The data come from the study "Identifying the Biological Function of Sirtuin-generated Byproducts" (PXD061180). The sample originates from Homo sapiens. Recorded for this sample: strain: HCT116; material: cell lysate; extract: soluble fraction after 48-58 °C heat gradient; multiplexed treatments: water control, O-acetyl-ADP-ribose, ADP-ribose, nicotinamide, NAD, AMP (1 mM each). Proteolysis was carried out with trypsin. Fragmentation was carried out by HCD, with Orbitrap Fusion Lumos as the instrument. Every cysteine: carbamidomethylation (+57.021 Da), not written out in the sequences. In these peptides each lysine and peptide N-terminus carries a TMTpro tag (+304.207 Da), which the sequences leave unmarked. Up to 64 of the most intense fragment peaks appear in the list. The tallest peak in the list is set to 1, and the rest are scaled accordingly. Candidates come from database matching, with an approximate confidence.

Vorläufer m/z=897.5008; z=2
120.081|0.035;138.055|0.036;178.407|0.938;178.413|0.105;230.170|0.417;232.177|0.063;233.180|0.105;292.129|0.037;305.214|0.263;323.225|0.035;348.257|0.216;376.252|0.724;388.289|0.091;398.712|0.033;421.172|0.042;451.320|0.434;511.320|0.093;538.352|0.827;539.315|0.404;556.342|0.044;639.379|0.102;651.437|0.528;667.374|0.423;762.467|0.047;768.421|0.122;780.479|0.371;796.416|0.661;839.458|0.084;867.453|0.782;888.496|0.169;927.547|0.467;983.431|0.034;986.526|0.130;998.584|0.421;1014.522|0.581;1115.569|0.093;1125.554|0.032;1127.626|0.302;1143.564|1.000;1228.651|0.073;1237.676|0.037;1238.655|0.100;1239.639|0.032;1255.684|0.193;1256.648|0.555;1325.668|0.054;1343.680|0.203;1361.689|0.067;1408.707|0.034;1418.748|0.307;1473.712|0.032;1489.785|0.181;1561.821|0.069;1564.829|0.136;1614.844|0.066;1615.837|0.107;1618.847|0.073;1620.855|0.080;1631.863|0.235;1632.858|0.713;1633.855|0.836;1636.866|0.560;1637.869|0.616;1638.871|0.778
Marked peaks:
| m/z | ion |
|---|---|
| 1143.564 | b7+ |
| 538.352 | y2+ |
| 867.453 | b5+ |
| 376.252 | b1+ |
| 796.416 | b4+ |
| 1014.522 | b6+ |
| 1256.648 | b8+ |
| 651.437 | y3+ |
| 927.547 | y5+ |
| 451.320 | y1+ |
| 667.374 | b3+ |
| 998.584 | y6+ |
| 539.315 | b2+ |
| 780.479 | y4+ |
| 1418.748 | y9+ |
| 1127.626 | y7+ |
| 305.214 | intact tag |
| 348.257 | a1+ |
| 1343.680 | b9+ |
| 1255.684 | y8+ |
| 888.496 | precursor-H2O++ |
| 986.526 | a6+ |
| 768.421 | a4+ |
| 639.379 | a3+ |
| 1115.569 | a7+ |
| 511.320 | a2+ |
| 839.458 | a5+ |
| 1228.651 | a8+ |
| 1325.668 | b9-H2O+ |
| 762.467 | y4-H2O+ |
| 421.172 | int(YQE) |
| 1237.676 | y8-H2O+ |
| 292.129 | int(YQ) |
| 120.081 | immonium F |
| 1125.554 | b7-H2O+ |
Proposed peptide: AYQEAFEISK
Match confidence: high
Modified residues: only the fixed ones; Precursor error: +0.8 ppm; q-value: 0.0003; Specificity: one end was not made by the enzyme; Stretches of unproven order: none